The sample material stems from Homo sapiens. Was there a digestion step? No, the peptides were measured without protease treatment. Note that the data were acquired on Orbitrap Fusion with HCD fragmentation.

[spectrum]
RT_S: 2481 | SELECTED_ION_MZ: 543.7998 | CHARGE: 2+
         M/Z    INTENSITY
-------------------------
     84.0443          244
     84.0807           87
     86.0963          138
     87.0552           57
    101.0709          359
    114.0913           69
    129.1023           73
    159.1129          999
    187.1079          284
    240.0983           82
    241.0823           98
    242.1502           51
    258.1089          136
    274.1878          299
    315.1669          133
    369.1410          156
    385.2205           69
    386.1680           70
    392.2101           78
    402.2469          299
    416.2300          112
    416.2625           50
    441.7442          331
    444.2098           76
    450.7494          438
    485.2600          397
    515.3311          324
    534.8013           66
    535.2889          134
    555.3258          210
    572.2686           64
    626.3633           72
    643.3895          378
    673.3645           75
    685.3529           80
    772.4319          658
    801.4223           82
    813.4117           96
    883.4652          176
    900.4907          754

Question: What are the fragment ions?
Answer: y2 +RV = 274.1878, y3 +Q = 402.2469, y4 +L = 515.3311, y5 +Q = 643.3895, y6 +E = 772.4319, y7 +Q = 900.4907, y7++ = 450.7494, b2 +SV = 187.1079, b3 +Q = 315.1669, b4 +E = 444.2098, b5 +Q = 572.2686, b6 +L = 685.3529, b7 +Q = 813.4117, b8++ +R = 485.2600, y3-NH3 = 385.2205, y5-NH3 = 626.3633, y7-NH3 = 883.4652, y7-H2O++ = 441.7442, a2 = 159.1129, p-NH3++ = 535.2889, int. QE-H2O = 240.0983, int. QL = 242.1502, int. QE = 258.1089, int. QEQ = 386.1680, imm(E-H2O) = 84.0443, imm(L/I) = 86.0963, imm(Q) = 101.0709

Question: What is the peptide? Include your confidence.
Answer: SVQEQLQRV (prob. 0.99)